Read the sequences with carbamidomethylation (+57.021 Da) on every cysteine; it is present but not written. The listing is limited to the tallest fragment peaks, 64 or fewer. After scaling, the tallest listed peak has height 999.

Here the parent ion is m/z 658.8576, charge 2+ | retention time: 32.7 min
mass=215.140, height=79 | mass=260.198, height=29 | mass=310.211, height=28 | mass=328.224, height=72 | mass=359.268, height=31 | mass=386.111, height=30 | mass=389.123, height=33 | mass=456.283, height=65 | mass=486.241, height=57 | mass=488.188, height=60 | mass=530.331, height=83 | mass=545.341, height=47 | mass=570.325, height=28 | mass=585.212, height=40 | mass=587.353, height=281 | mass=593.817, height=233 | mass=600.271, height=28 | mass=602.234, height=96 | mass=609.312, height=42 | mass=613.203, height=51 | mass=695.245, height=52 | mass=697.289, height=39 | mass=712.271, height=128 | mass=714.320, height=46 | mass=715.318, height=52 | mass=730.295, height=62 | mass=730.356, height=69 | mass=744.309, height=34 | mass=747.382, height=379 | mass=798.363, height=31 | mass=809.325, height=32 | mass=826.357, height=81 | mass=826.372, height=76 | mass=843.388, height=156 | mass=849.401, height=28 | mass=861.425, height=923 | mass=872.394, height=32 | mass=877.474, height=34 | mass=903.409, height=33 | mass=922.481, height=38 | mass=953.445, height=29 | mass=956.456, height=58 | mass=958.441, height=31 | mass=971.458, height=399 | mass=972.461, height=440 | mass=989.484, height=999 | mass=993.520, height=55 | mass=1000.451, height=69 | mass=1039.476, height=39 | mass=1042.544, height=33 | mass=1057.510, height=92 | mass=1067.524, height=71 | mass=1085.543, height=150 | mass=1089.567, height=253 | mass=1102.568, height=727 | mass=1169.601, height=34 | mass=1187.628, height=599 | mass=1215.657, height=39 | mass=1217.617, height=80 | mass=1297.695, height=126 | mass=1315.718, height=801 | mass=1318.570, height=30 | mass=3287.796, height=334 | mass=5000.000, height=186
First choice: TLIQNCGGNVIK [very high, 99%]
Modified residues: only the fixed ones
Share of listed intensity explained: 49%
Bonds covered: 9 of 11
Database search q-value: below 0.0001
Residues the ladder does not order: G8-N9, I11-K12
Identified fragments: 215.140 [b(2)]; 260.198 [y(2)]; 310.211 [b(3)-H2O]; 328.224 [b(3)]; 359.268 [y(3)]; 389.123 [NCGG internal]; 456.283 [b(4)]; 530.331 [y(5)]; 570.325 [b(5)]; 587.353 [y(6)]; 730.356 [b(6)]; 747.382 [y(7)]; 861.425 [y(8)]; 958.441 [b(9)]; 972.461 [y(9)-NH3]; 989.484 [y(9)]; 1057.510 [b(10)]; 1085.543 [y(10)-NH3]; 1102.568 [y(10)]; 1215.657 [y(11)]

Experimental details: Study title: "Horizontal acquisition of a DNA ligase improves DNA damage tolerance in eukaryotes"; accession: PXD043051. Species sampled: Adineta vaga. Conditions of this sample: material: whole animal soluble protein extract. Proteins were cut into peptides with trypsin. Spectra from timsTOF Pro.